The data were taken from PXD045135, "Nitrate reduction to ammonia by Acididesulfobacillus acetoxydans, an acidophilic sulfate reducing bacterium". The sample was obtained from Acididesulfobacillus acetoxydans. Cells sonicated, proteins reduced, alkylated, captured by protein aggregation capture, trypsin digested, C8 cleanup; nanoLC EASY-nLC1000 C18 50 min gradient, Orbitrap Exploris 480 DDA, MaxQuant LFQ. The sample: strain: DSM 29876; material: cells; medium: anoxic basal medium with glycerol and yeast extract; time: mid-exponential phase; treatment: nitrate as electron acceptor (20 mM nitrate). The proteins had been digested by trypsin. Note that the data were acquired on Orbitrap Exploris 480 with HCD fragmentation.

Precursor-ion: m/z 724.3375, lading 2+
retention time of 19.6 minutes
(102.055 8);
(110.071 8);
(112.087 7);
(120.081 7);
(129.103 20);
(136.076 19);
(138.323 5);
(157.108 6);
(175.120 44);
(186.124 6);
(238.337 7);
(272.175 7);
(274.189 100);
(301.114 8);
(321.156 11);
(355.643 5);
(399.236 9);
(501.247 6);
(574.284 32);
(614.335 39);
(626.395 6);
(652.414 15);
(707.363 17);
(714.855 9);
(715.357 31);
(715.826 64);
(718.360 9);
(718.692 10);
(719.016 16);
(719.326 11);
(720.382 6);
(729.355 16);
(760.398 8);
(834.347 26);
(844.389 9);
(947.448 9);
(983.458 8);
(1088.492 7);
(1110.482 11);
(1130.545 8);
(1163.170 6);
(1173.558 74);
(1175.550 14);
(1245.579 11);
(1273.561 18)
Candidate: NGEFRDDLYYR - confident, 99%
Modifications: none; Elemental formula: C64H90N18O21; Species: Acididesulfobacillus acetoxydans; Observed mass: 1446.660 Da; Order not fixed by the main ion series: N1-E3, F4-R5
Assigned peaks:
* 175.12 = y1
* 501.25 = y3
* 614.34 = y4
* 729.36 = y5
* 844.39 = y6
* 574.28 = y8^2
* 301.11 = b3
* 834.35 = b7
* 1110.48 = b9
* 1273.56 = b10
* 157.11 = y1-18
* 321.16 = y2-17
* 983.46 = y7-17
* 1130.55 = y8-17
* 715.83 = p-17^2
* 102.06 = imm E
* 112.09 = imm R-17
* 120.08 = imm F
* 136.08 = imm Y